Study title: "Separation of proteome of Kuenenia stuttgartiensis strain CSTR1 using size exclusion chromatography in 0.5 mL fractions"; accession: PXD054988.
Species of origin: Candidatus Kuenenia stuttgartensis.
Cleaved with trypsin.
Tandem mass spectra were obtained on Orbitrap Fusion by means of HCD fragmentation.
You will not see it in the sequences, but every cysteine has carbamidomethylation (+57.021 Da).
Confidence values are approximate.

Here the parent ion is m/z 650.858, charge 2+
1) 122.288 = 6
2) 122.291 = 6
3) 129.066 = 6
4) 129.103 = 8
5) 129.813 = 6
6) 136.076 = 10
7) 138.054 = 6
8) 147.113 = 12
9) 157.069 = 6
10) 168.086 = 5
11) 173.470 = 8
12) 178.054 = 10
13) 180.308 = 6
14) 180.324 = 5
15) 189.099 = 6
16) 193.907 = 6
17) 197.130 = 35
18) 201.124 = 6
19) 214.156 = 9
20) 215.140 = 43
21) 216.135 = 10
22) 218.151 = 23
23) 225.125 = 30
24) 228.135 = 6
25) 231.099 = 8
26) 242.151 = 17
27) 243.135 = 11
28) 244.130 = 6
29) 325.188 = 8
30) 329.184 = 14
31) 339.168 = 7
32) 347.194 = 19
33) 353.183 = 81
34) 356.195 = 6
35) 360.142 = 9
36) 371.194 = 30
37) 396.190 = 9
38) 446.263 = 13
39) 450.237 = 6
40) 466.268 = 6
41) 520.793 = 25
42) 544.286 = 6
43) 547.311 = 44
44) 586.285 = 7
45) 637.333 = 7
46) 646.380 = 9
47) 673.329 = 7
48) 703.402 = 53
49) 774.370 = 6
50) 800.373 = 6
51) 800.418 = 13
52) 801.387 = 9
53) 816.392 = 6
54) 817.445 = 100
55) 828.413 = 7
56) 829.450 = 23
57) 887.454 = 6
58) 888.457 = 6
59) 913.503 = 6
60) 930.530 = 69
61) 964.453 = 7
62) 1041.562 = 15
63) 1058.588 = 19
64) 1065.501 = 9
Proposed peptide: ELQINGVTVEAK
Certainty: very high, 99%
Molecular formula: C56H97N15O20; Calculated monoisotopic mass: 1299.7034 Da; Share of listed intensity explained: 70%; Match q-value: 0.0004
Fragment annotation: 129.103: y1-H2O, 147.113: y1, 201.124: y2-NH3, 214.156: internal-LQ-CO, 215.140: a2, 218.151: y2, 225.125: b2-H2O, 228.135: internal-IN, 242.151: internal-LQ, 243.135: b2, 329.184: y3-H2O, 347.194: y3, 353.183: b3-H2O, 356.195: internal-QIN, 371.194: b3, 446.263: y4, 466.268: b4-H2O, 520.793: y10-H2O²⁺, 547.311: y5, 637.333: b6-H2O, 646.380: y6, 703.402: y7, 800.418: y8-NH3, 817.445: y8, 913.503: y9-NH3, 930.530: y9, 1041.562: y10-NH3, 1058.588: y10